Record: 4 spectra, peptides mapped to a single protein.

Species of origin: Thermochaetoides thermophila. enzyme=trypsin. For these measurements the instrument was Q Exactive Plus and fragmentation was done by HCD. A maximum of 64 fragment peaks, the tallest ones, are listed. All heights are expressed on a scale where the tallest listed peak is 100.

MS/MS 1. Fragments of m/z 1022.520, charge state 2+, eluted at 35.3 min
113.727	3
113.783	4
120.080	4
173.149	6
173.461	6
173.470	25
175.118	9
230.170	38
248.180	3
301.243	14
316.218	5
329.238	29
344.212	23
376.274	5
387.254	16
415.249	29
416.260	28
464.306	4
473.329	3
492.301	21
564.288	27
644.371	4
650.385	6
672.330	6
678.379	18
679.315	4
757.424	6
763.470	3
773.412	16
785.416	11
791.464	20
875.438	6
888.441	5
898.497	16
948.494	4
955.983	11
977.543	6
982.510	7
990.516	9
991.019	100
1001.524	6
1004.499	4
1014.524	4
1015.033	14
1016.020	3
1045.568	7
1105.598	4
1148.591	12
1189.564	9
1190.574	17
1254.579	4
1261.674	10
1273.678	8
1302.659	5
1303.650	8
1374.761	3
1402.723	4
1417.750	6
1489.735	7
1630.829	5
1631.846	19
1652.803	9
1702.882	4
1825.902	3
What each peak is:
230.170  intact tag
329.238  b1
564.288  y4
492.301  b2
791.464  b4
678.379  b3
301.243  a1
990.516  precursor-CH4SO++
175.118  y1
1189.564  y9-CH4SO
650.385  a3
977.543  b5
875.438  y7-CH4SO
1302.659  y10-CH4SO
1105.598  b6
120.080  immonium F
464.306  a2
679.315  y5
763.470  a4
Best match: (tmt)-VYWIWQM(ox)LDFQNR
Confidence: near certain
Other contenders: n/a

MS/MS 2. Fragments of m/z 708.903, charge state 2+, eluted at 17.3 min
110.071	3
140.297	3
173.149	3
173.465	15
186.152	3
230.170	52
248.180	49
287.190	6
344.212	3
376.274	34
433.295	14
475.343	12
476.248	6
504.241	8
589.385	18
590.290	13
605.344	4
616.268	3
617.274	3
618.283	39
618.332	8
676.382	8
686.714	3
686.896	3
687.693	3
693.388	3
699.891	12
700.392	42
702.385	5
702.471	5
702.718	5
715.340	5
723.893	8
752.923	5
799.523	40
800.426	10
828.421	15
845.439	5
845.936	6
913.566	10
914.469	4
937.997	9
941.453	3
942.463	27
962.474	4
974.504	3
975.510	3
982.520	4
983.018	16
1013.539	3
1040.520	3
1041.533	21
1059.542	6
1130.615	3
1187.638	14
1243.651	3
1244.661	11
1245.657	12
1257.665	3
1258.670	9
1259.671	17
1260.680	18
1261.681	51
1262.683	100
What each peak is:
230.170  intact tag
700.392  precursor-NH3++
799.523  y5
618.283  b4
376.274  y1
942.463  b7
1041.533  b8
589.385  y3
828.421  b6
590.290  a4
475.343  y2
699.891  precursor-H2O++
913.566  y6
800.426  a6
504.241  b3
476.248  a3
287.190  b1
715.340  b5
702.471  y4
914.469  a7
344.212  b2
1013.539  a8
1130.615  y8
Best match: (tmt)-GGC(cam)NPLNVK(tmt)
Confidence: near certain
Other contenders: n/a

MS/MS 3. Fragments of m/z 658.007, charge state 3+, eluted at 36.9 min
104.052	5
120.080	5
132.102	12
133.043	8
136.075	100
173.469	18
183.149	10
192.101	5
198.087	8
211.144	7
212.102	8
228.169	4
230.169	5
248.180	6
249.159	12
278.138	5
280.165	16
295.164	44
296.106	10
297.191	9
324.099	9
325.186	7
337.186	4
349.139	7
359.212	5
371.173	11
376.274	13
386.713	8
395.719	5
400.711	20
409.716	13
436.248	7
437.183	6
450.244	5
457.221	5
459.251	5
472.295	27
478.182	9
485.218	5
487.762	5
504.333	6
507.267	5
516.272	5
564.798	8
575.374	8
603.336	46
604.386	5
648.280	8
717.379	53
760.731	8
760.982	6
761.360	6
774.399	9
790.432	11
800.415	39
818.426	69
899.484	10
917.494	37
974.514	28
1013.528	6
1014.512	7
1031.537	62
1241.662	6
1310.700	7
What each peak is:
136.075  immonium Y
818.426  b5
1031.537  b8
717.379  b4
603.336  b3
295.164  y2
800.415  b5-H2O
917.494  b6
974.514  b7
472.295  b2
132.102  y1
790.432  a5
371.173  int PLC(cam)
899.484  b6-H2O
296.106  int C(cam)Y-CO
183.149  int PL-CO
324.099  int C(cam)Y
133.043  immonium C(cam)
212.102  int GGP
325.186  int GGPL
1014.512  b8-NH3
211.144  int PL
437.183  int LC(cam)Y
1241.662  b10
1013.528  b8-H2O
230.169  intact tag
104.052  immonium M
359.212  b1
Best match: (tmt)-ELMNTVGGPLC(cam)YIYI
Confidence: near certain
Other contenders: n/a

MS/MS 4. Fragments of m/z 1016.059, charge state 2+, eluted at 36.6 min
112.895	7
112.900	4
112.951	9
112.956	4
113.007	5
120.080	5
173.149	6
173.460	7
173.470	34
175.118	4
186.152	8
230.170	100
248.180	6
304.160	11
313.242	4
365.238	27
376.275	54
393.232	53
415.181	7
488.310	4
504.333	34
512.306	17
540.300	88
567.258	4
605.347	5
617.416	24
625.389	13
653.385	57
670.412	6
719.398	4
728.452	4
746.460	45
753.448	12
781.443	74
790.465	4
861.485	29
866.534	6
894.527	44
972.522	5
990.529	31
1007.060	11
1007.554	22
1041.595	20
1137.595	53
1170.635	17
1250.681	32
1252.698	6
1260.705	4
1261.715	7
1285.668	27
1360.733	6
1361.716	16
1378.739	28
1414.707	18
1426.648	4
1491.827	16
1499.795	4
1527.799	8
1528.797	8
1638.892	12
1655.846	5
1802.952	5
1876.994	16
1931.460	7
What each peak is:
230.170  intact tag
540.300  b2
781.443  b4
653.385  b3
376.275  y1
393.232  b1
1137.595  y7
746.460  y4
894.527  b5
504.333  y2
1250.681  y8
990.529  y6
861.485  y5
1378.739  y9
365.238  a1
1285.668  b8
617.416  y3
1007.554  precursor-NH3++
1041.595  b6
1414.707  b9
1170.635  b7
512.306  a2
1491.827  y10
1361.716  y9-NH3
625.389  a3
1638.892  y11
753.448  a4
1007.060  precursor-H2O++
1528.797  b10 isotope
1527.799  b10
1360.733  y9-H2O
866.534  a5
120.080  immonium F
1655.846  b11
972.522  y6-H2O
728.452  y4-H2O
1499.795  a10
Best match: (tmt)-YFIQLFEDELQK(tmt)
Confidence: near certain
Other contenders: n/a

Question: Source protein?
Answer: Tyrosinase copper-binding domain-containing protein (CTHT_0018720, G0S2W4, Chaetomium thermophilum).

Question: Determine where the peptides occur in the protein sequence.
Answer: GGCNPLNVK (53-61), YFIQLFEDELQK (129-140), VYWIWQMLDFQNR (318-330), ELMNTVGGPLCYIYI (368-382).

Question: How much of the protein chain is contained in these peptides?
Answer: The covered part amounts to 49 of 382 residues (13%).